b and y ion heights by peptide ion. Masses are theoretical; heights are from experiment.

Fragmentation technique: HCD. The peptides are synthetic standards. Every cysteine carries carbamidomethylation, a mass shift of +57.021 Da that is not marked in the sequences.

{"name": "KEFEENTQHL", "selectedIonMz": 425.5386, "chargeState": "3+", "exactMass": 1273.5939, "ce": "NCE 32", "x": [132.1019, 258.1448, 269.1608, 397.2194, 405.2133, 498.2671, 534.2559, 612.3100, 663.2985], "RelativeIntensity": [25, 18, 100, 14, 58, 22, 39, 13, 11], "ann": ["y_1", "b_2", "y_2", "y_3", "b_3", "y_4", "b_4", "y_5", "b_5"]}

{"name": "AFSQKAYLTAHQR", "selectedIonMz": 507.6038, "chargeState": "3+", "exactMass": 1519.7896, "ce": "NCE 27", "x": [175.1190, 219.1128, 220.6219, 256.1404, 303.1775, 306.1448, 306.6642, 363.2063, 434.2034, 440.2365, 444.7379, 480.2565, 511.2736, 544.3040, 562.2984, 608.3333, 609.8170, 612.3212, 633.3355, 651.8493, 725.3835, 796.3988, 888.4686, 909.4828, 959.5057, 1081.5676], "RelativeIntensity": [12, 34, 7, 5, 7, 3, 10, 5, 2, 19, 2, 7, 21, 14, 2, 6, 2, 30, 6, 100, 22, 12, 7, 4, 7, 2], "ann": ["y_1", "b_2", "y_3++", "y_4++", "y_2", "b_3", "y_5++", "y_6++", "b_4", "y_3", "y_7++", "y_8++", "y_4", "y_9++", "b_5", "y_10++", "b_11++", "y_5", "b_6", "y_11++", "y_12++", "b_7", "y_7", "b_8", "y_8", "b_10"]}

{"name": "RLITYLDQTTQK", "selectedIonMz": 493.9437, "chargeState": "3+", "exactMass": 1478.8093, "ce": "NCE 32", "x": [147.1128, 242.6657, 270.1924, 275.1714, 303.1663, 360.6798, 376.2191, 383.2765, 417.2218, 477.2667, 484.3242, 605.3253, 647.3875, 720.3522, 760.4716, 833.4363, 875.4985, 996.4996, 1003.5571], "RelativeIntensity": [7, 1, 4, 7, 1, 1, 15, 15, 1, 20, 53, 16, 100, 52, 11, 13, 10, 2, 1], "ann": ["y_1", "b_4++", "b_2", "y_2", "y_5++", "y_6++", "y_3", "b_3", "y_7++", "y_4", "b_4", "y_5", "b_5", "y_6", "b_6", "y_7", "b_7", "y_8", "b_8"]}

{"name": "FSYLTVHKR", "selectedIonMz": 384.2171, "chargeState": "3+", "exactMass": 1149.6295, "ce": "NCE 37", "x": [175.1190, 220.6400, 235.1077, 270.1743, 303.2139, 320.6981, 377.2401, 440.2728, 458.7718, 539.3412, 640.3889, 753.4730], "RelativeIntensity": [65, 22, 5, 7, 27, 11, 5, 55, 3, 41, 100, 50], "ann": ["y_1", "y_3++", "b_2", "y_4++", "y_2", "y_5++", "y_6++", "y_3", "y_7++", "y_4", "y_5", "y_6"]}

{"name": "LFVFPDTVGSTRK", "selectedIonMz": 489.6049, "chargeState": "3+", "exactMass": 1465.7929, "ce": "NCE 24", "x": [147.1128, 261.1598, 274.6612, 324.1954, 360.2282, 374.7192, 404.2616, 432.2327, 480.7591, 491.2936, 507.2966, 548.3151, 554.2933, 603.8275, 647.3835, 677.3617, 719.3763, 748.4312, 820.4240, 863.4581, 960.5109, 1107.5793], "RelativeIntensity": [1, 34, 1, 1, 5, 3, 1, 1, 100, 2, 1, 16, 69, 94, 4, 32, 1, 4, 2, 3, 22, 1], "ann": ["y_1", "b_2", "y_5++", "y_6++", "b_3", "y_7++", "y_3", "y_8++", "y_9++", "y_4", "b_4", "y_5", "y_10++", "y_11++", "y_6", "y_12++", "b_6", "y_7", "b_7", "y_8", "y_9", "y_10"]}

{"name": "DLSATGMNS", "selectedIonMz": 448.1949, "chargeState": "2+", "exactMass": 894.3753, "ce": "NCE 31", "x": [106.0499, 220.0928, 229.1183, 316.1503, 351.1333, 387.1874, 408.1548, 667.2715, 676.2971], "RelativeIntensity": [17, 33, 100, 17, 6, 4, 5, 6, 12], "ann": ["y_1", "y_2", "b_2", "b_3", "y_3", "b_4", "y_4", "y_7", "b_7"]}

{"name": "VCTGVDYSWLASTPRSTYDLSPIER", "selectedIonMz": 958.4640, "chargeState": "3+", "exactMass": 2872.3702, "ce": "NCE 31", "x": [175.1190, 260.1064, 361.1540, 418.1755, 514.2984, 601.3304, 714.4145, 717.3728, 767.8966, 811.4127, 829.4414, 846.9312, 903.4733, 992.5048, 996.5129, 1040.0289, 1093.5524, 1121.5605, 1179.0741, 1180.5468, 1228.6083, 1257.1190, 1307.6428, 1387.6582], "RelativeIntensity": [40, 51, 7, 18, 9, 5, 69, 17, 8, 24, 5, 45, 37, 5, 41, 55, 6, 75, 89, 27, 20, 55, 100, 9], "ann": ["y_1", "b_2", "b_3", "b_4", "y_4", "y_5", "y_6", "y_12++", "y_13++", "y_14++", "y_7", "y_15++", "y_16++", "y_8", "y_17++", "y_18++", "y_9", "y_19++", "y_20++", "b_21++", "y_21++", "y_22++", "y_23++", "y_24++"]}

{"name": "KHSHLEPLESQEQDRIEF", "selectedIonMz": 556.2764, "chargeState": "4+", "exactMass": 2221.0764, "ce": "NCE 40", "x": [166.0863, 177.1002, 266.1612, 302.1717, 353.1932, 366.6930, 415.2194, 471.7614, 490.2521, 536.2827, 564.3140, 579.7988, 603.3362, 679.3409, 697.3333, 708.3493, 732.3787, 772.3786, 807.3995, 829.4315, 936.4421, 942.5156], "RelativeIntensity": [100, 2, 12, 14, 5, 20, 46, 16, 12, 9, 21, 3, 10, 26, 2, 2, 36, 3, 28, 5, 15, 6], "ann": ["y_1", "b_3++", "b_2", "b_5++", "b_3", "b_6++", "b_7++", "b_8++", "b_4", "b_9++", "y_4", "b_10++", "b_5", "y_5", "y_11++", "b_12++", "b_6", "b_13++", "y_6", "b_7", "y_7", "b_8"]}

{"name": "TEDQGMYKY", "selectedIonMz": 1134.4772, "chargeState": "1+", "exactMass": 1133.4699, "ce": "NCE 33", "x": [231.0975, 310.1761, 346.1245, 473.2395, 474.1831, 531.2045, 604.2800, 661.3014, 662.2450, 789.3600, 825.3083, 904.3869, 953.4033], "RelativeIntensity": [30, 88, 42, 61, 14, 100, 23, 45, 64, 36, 18, 33, 7], "ann": ["b_2", "y_2", "b_3", "y_3", "b_4", "b_5", "y_4", "y_5", "b_6", "y_6", "b_7", "y_7", "b_8"]}

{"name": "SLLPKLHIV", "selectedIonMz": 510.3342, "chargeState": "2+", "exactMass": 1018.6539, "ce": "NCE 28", "x": [118.0863, 201.1234, 231.1703, 305.2078, 314.2074, 353.7342, 368.2292, 395.2527, 410.2762, 451.7947, 466.8182, 481.3133, 609.4083, 652.4392, 706.4610, 789.4981, 819.5451], "RelativeIntensity": [5, 65, 10, 1, 16, 22, 7, 22, 28, 12, 2, 4, 4, 2, 100, 31, 20], "ann": ["y_1", "b_2", "y_2", "y_5++", "b_3", "y_6++", "y_3", "b_7++", "y_7++", "b_8++", "y_8++", "y_4", "y_5", "b_6", "y_6", "b_7", "y_7"]}

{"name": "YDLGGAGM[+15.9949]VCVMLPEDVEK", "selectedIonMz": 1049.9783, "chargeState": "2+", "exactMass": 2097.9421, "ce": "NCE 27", "x": [147.1128, 276.1554, 279.0975, 490.2508, 716.3461, 781.3185, 829.4302, 854.3912, 880.3869, 910.9332, 960.4706, 1059.5391, 1219.5697, 1270.5265, 1318.6382, 1383.6106, 1465.6736, 1522.6949], "RelativeIntensity": [7, 7, 7, 9, 100, 8, 25, 11, 8, 10, 31, 8, 29, 7, 17, 11, 7, 17], "ann": ["y_1", "y_2", "b_2", "y_4", "y_6", "b_8", "y_7", "y_16++", "b_9", "y_17++", "y_8", "y_9", "y_10", "b_12", "y_11", "b_13", "y_12", "y_13"]}